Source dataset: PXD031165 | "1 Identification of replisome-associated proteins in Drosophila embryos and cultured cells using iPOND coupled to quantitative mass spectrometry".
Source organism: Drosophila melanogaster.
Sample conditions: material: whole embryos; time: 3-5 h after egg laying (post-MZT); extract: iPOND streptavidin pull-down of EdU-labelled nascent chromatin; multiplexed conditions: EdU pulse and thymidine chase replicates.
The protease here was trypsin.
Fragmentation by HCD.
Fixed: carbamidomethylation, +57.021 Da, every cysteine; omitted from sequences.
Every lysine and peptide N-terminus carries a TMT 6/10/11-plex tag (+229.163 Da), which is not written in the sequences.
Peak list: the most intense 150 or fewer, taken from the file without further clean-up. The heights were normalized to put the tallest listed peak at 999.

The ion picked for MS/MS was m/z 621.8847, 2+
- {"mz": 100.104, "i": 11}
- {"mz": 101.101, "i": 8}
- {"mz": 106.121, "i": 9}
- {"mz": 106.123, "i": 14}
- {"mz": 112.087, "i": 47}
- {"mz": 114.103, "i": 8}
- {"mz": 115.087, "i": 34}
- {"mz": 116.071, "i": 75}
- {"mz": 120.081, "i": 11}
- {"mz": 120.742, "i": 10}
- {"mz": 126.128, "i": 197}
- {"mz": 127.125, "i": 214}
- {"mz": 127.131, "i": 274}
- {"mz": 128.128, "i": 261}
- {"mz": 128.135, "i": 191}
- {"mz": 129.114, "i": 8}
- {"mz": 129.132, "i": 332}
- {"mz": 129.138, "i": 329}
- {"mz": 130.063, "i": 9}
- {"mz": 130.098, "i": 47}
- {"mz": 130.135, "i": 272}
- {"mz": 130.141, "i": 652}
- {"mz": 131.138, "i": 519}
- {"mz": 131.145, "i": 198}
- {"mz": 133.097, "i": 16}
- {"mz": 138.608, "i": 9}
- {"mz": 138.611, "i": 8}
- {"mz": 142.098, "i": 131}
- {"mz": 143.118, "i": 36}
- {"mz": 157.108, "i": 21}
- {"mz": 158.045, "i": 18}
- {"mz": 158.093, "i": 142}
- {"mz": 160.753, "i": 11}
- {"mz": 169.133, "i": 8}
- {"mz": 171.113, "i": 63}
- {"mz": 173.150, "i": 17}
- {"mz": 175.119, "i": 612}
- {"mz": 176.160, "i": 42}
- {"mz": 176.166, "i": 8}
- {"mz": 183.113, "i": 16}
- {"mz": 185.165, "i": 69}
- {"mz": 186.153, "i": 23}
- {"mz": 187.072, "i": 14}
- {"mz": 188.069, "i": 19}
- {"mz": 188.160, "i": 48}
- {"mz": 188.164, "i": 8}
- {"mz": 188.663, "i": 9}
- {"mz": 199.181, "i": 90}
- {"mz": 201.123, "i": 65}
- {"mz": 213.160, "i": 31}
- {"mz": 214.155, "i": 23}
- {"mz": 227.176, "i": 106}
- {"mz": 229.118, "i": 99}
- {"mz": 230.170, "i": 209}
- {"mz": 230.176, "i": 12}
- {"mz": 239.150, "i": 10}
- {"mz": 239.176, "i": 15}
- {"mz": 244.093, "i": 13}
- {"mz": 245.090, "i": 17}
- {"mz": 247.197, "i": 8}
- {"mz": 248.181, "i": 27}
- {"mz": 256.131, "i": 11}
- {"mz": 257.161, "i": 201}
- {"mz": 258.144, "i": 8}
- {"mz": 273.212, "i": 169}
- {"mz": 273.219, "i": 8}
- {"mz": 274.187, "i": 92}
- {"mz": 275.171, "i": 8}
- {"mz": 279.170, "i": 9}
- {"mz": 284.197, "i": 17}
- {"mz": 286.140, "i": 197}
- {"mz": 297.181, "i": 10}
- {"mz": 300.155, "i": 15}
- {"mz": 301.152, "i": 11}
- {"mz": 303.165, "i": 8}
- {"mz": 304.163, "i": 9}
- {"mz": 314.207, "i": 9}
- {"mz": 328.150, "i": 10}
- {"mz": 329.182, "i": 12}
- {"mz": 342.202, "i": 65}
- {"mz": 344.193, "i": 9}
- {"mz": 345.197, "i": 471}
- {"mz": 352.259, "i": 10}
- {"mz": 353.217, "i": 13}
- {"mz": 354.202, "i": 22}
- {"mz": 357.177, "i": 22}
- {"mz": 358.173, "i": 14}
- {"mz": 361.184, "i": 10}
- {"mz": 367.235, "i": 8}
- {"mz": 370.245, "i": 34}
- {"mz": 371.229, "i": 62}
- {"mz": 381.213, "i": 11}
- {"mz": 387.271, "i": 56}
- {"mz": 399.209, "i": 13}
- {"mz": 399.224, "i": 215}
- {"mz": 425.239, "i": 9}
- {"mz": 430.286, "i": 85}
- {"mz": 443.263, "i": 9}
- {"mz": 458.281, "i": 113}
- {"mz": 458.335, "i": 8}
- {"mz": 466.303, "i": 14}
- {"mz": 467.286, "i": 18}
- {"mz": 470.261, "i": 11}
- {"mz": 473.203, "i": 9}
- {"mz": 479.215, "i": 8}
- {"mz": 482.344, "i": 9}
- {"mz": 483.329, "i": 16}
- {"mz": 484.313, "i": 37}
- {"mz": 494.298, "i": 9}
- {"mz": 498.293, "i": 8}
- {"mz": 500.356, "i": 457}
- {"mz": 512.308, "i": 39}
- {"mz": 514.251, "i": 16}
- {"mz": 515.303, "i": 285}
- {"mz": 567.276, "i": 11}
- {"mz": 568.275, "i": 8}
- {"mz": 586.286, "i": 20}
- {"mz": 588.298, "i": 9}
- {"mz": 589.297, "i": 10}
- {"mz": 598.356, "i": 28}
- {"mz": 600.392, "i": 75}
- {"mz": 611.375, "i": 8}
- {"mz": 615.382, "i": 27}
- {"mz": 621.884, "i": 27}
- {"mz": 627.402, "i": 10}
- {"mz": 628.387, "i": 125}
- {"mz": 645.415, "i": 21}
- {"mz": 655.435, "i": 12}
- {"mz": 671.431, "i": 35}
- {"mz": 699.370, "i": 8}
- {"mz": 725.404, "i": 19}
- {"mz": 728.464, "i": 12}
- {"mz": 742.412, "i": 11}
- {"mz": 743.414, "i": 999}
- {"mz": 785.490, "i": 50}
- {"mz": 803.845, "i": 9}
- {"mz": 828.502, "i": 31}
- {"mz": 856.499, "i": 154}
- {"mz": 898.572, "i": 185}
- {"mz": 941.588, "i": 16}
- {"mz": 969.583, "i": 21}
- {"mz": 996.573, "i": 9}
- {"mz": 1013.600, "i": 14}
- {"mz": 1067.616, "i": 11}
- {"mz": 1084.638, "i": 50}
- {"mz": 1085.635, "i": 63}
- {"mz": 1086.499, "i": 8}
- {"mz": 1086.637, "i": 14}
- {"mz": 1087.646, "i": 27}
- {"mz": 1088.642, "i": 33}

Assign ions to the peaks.
y1 at 175.119; y2 at 274.187; y3 at 387.271; y4 at 500.356; y5 at 615.382; y6 at 728.464; y7 at 785.490; y8 at 898.572; b1 at 345.197; b2 at 458.281; b3 at 515.303; b4 at 628.387; b5 at 743.414; b6 at 856.499; b7 at 969.583; y1-H2O at 157.108; y1-NH3 at 158.093; y2-NH3 at 257.161; y3-NH3 at 370.245; y4-H2O at 482.344; y4-NH3 at 483.329; y5-NH3 at 598.356; b5-H2O at 725.404; a2 at 430.286; a4 at 600.392; a6 at 828.502; a7 at 941.588; parent++ at 621.884; int(IG-CO) at 143.118; int(IG) at 171.113; int(IV-CO) at 185.165; int(LI-CO) at 199.181; int(ID-CO) at 201.123; int(IV) at 213.160; int(LI) at 227.176; int(ID) at 229.118; int(IGI) at 284.197; int(GID) at 286.140; int(IDL) at 342.202; int(IGID) at 399.224; Imm-R-NH3 at 112.087; Imm-R at 129.114; intact tag at 230.170; reporter ion at 126.128; reporter ion at 127.125; reporter ion at 127.131; reporter ion at 128.128; reporter ion at 128.135; reporter ion at 129.132; reporter ion at 129.138; reporter ion at 130.135; reporter ion at 130.141; reporter ion at 131.138; reporter ion at 131.145

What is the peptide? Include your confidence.
DIGIDLIVR
Estimated confidence: 99%

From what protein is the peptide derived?
GMP synthase (glutamine-hydrolyzing) (bur, Q8WSN4), residues 281 to 289.

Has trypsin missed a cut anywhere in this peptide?
Count: 0.

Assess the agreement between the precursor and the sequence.
The calculated m/z equals 621.8846; accordingly, the error equals +0.2 ppm.

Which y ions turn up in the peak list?
y1, y2, y3, y4, y5, y6, y7 and y8.